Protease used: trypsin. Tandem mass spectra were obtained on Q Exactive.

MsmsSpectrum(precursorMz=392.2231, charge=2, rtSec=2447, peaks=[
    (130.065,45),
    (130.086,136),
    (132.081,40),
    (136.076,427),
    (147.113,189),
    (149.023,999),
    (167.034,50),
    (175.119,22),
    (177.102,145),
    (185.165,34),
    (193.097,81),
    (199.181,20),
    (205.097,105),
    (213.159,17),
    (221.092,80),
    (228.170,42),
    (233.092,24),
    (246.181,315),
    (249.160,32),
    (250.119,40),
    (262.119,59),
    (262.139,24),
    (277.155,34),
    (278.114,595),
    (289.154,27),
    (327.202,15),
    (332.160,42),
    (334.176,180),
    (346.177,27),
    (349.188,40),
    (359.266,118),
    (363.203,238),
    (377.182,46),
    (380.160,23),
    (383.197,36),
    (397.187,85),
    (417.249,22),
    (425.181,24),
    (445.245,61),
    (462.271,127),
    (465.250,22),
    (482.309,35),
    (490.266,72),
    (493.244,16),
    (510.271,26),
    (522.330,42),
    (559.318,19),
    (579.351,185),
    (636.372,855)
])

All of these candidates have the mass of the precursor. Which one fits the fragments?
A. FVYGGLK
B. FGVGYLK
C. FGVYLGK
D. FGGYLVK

Answer: D (FGGYLVK).

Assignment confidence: 99%
Ions assigned: 636.372 = y6; 278.114 = int(GGY); 136.076 = Imm-Y; 246.181 = y2; 147.113 = y1; 579.351 = y5; 334.176 = int(GYL); 177.102 = a2; 130.086 = y1-NH3; 359.266 = y3; 205.097 = b2; 397.187 = a4; 193.097 = int(GY-CO); 221.092 = int(GY); 262.119 = b3; 522.330 = y4; 228.170 = y2-H2O; 277.155 = int(YL); 185.165 = int(LV-CO); 249.160 = int(YL-CO); 425.181 = b4; 213.159 = int(LV)